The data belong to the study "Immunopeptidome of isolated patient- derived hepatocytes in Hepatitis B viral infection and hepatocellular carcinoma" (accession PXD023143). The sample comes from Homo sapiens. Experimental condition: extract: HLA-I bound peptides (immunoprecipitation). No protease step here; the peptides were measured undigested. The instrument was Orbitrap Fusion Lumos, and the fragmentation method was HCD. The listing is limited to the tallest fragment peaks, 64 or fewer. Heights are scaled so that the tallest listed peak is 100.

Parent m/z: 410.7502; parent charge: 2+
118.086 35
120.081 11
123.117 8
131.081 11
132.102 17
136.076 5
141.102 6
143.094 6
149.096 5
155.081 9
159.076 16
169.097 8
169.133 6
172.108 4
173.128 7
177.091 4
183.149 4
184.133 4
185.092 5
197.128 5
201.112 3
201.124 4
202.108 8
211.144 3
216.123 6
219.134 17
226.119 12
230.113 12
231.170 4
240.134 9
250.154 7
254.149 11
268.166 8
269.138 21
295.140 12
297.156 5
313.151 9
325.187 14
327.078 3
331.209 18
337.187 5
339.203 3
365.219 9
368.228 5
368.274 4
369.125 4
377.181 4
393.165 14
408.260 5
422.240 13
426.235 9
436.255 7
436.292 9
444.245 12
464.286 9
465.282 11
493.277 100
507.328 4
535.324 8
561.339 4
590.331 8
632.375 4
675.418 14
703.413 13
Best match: APAPVGPLV
ID confidence: medium, 65%
Other contenders: GPALPGPLV - very low, 30%
Different peptides fit this precursor.
Interpreted peaks (first sequence):
118.086 35 y1
120.081 11 unknown
123.117 8 unknown
131.081 11 unknown
132.102 17 unknown
136.076 5 unknown
141.102 6 a2
143.094 6 unknown
149.096 5 unknown
155.081 9 unknown
159.076 16 unknown
169.097 8 b2
169.133 6 unknown
172.108 4 unknown
173.128 7 unknown
177.091 4 unknown
183.149 4 unknown
184.133 4 unknown
185.092 5 unknown
197.128 5 unknown
201.112 3 unknown
201.124 4 unknown
202.108 8 unknown
211.144 3 unknown
216.123 6 unknown
219.134 17 unknown
226.119 12 unknown
230.113 12 unknown
231.170 4 y2
240.134 9 b3
250.154 7 unknown
254.149 11 internal-PVG
268.166 8 internal-APV
269.138 21 unknown
295.140 12 unknown
297.156 5 unknown
313.151 9 unknown
325.187 14 internal-APVG
327.078 3 unknown
331.209 18 unknown
337.187 5 b4
339.203 3 unknown
365.219 9 internal-PAPV
368.228 5 unknown
368.274 4 unknown
369.125 4 unknown
377.181 4 unknown
393.165 14 unknown
408.260 5 a5
422.240 13 internal-PAPVG
426.235 9 unknown
436.255 7 b5
436.292 9 unknown
444.245 12 unknown
464.286 9 internal-PVGPL
465.282 11 a6
493.277 100 b6
507.328 4 unknown
535.324 8 unknown
561.339 4 unknown
590.331 8 b7
632.375 4 unknown
675.418 14 a8
703.413 13 b8